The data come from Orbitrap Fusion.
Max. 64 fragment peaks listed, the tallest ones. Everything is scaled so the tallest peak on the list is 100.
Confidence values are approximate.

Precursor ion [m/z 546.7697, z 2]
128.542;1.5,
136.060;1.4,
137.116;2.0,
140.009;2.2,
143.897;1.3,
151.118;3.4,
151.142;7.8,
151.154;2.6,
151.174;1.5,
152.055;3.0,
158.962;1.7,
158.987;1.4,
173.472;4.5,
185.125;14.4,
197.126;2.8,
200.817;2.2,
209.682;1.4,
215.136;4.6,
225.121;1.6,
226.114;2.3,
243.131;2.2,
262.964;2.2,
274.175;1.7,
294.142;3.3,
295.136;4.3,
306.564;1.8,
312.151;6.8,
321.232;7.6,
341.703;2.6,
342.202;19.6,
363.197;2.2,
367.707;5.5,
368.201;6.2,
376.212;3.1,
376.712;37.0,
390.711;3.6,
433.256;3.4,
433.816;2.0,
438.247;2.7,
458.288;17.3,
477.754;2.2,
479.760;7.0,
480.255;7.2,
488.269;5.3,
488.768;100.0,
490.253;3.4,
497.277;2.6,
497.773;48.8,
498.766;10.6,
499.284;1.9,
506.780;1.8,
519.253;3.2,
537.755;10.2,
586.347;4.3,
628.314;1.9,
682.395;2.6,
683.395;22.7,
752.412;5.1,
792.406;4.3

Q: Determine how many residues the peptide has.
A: It has 8 residues.

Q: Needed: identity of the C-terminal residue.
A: That is arginine (R).

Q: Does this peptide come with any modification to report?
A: Yes, namely phosphorylation on S3, a heavy SILAC label on K7 and a heavy SILAC label on R8.

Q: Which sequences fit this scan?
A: ELS[Phospho]PQHK[Label:13C(6)15N(2)]R[Label:13C(6)15N(4)] (prob. 0.99)

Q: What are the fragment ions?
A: y1 185.125, y2 321.232, y3 458.288, y4 586.347, y5 683.395, y5++ 342.202, b2 243.131, y6-H3PO4 752.412, y6-H3PO4++ 376.712, y7-H3PO4++ 433.256, b2-H2O 225.121, b3-H3PO4 312.151, a2 215.136, precursor-H3PO4++ 497.773, precursor-H2O++ 537.755, int. PQ 226.114, int. HK[Label:13C(6)15N(2)] 274.175, int. PQHK[Label:13C(6)15N(2)] 499.284

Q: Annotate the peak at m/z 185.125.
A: m/z 185.125 is assigned as y1, that is, the last residue (R), charge 1+.

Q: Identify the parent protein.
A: Leucine zipper protein 1 (LUZP1, Q86V48), residues 392 to 399.

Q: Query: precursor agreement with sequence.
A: Calculated m/z: 546.7695; error: +0.4 ppm.

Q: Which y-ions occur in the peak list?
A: y1, y2, y3, y4 and y5.